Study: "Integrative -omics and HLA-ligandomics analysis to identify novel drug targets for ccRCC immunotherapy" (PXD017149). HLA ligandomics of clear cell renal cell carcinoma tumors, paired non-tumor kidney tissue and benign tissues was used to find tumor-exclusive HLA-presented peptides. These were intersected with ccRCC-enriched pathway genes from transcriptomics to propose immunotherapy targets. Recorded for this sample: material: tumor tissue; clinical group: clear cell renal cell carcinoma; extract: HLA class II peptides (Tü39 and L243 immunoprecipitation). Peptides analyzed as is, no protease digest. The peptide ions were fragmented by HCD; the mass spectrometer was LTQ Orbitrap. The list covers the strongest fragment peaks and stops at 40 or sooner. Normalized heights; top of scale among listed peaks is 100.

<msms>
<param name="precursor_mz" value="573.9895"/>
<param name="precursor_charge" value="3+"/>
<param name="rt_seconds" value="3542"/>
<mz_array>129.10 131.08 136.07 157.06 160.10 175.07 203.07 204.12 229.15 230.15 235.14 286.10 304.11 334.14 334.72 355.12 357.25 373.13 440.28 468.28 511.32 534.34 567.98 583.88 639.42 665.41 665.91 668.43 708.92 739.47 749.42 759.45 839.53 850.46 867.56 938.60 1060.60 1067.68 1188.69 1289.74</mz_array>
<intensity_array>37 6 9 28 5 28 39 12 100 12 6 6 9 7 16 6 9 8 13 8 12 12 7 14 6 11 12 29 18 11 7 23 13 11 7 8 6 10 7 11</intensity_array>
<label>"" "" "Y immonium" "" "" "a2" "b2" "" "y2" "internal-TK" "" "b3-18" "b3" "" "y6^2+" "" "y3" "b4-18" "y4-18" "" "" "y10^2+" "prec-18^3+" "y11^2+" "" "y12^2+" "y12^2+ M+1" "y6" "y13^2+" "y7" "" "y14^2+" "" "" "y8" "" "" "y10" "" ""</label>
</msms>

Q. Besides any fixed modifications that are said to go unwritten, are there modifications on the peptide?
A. No modifications to list.

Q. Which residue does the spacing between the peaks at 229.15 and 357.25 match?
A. A gap of 128.10 fits lysine (K), residue mass 128.09.

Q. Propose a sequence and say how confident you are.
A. {"SDTSYVSLKAPLTKPL": "high, 99%"}

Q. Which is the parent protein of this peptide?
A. C-reactive protein (CRP, P02741), residues 33 to 48.

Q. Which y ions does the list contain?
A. y2, y3, y6, y7, y8, y10, y11, y12, y13 and y14.

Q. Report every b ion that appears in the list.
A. b2 and b3.

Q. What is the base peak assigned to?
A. Identity of m/z 229.15: y2 - the last 2 residues (PL), charge 1+.